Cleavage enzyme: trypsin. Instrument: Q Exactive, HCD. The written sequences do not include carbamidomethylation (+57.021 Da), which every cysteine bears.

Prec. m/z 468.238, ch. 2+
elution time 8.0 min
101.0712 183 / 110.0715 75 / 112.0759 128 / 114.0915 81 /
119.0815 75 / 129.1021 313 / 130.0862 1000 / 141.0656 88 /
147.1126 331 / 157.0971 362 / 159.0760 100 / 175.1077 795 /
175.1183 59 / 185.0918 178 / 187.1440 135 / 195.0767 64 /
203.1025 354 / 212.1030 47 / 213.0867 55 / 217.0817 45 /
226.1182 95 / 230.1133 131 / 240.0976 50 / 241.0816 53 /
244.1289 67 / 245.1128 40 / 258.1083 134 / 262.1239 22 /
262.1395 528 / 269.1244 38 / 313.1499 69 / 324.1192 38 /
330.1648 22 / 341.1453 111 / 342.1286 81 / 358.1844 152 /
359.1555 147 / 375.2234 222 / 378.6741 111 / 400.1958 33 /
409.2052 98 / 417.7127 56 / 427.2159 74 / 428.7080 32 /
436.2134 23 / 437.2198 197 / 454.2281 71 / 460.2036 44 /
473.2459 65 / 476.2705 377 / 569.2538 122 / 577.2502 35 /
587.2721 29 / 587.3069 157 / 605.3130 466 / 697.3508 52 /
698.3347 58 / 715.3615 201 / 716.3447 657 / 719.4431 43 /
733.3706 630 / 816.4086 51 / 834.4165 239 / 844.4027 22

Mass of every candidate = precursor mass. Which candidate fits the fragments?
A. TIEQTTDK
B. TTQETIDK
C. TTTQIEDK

Answer: B
In terms of matched b and y ions, the counts are 4 for A, 10 for B and 6 for C.

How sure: secure, 99%
Fragment ions: 101.0712: imm Q, 129.1021: y1-H2O, 130.0862: y1-NH3, 147.1126: y1, 175.1077: a2, 185.0918: b2-H2O, 203.1025: b2, 212.1030: int TQ-H2O, 230.1133: int TQ, 240.0976: int QE-H2O, 244.1289: y2-H2O, 245.1128: y2-NH3, 258.1083: int QE, 262.1395: y2, 313.1499: b3-H2O, 330.1648: int TID, 341.1453: int TQE-H2O, 358.1844: y6-H2O++, 359.1555: int TQE, 375.2234: y3, 417.7127: y7++, 460.2036: b4, 476.2705: y4, 587.3069: y5-H2O, 605.3130: y5, 715.3615: y6-H2O, 716.3447: y6-NH3, 733.3706: y6, 816.4086: y7-H2O, 834.4165: y7